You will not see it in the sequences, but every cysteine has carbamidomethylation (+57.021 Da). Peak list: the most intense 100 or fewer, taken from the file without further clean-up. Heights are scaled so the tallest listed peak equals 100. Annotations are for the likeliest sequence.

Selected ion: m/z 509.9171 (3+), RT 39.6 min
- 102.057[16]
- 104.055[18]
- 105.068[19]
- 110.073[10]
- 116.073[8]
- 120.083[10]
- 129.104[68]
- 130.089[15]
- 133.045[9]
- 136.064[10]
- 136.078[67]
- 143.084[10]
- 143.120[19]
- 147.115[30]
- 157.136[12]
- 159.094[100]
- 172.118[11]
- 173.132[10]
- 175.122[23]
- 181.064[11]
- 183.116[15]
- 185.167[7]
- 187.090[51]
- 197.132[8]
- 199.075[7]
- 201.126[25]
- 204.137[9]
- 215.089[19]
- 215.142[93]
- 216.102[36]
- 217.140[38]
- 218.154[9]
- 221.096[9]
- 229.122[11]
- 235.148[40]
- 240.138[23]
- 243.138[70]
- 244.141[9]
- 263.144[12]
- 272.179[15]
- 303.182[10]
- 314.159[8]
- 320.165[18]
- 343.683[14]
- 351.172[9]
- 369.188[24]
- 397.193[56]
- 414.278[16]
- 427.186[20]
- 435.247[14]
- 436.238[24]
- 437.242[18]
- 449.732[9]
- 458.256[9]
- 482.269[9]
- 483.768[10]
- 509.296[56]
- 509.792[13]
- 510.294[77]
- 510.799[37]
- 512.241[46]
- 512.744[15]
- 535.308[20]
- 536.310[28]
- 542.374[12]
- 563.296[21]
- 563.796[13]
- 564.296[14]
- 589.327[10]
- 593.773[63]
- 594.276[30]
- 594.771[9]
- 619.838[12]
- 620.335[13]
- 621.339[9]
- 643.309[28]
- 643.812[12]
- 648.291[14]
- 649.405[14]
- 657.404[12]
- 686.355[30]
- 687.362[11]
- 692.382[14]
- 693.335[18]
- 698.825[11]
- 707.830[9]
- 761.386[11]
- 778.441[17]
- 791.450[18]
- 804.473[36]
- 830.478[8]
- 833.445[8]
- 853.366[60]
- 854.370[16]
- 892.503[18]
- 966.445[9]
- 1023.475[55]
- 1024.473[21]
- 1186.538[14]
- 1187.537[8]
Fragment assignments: y1 +K (147.115); y3 +CK (435.247); y5 +EE (693.335); y6 +C (853.366); y6(2+) (427.186); y7 +I (966.445); y8 +G (1023.475); y8(2+) (512.241); y9 +Y (1186.538); y9(2+) (593.773); y10(2+) +V (643.309); y11(2+) +E (707.830); b2 +LE (243.138); y1-18 (129.104); y1-17 (130.089); y11-18(2+) (698.825); a2 (215.142); VYG internal (320.165); immonium E (102.057); immonium C(cam) (133.045); immonium Y (136.078); b2 isotope (244.141); y8(2+) isotope (512.744); y9(2+) isotope (594.276); y10(2+) isotope (643.812); y6 isotope (854.370); y8 isotope (1024.473); y9 isotope (1187.537)
Sequences that fit:
* LEVYGICEECKK	99%
PTMs: only the fixed ones | Elemental formula: C65H106N16O22S2 | Calculated mass: 1526.7109 Da | Precursor error: +12.1 ppm | Explained intensity: 38% | Bonds covered: 9 of 11 | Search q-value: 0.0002 | Organism: Brochothrix thermosphacta | Neutral mass: 1526.729 Da

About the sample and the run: Experimental condition: material: bacterial cells; medium: meat simulation medium; time: exponential growth phase. Proteins were cut into peptides with trypsin. Measured on Q Exactive HF-X (HCD).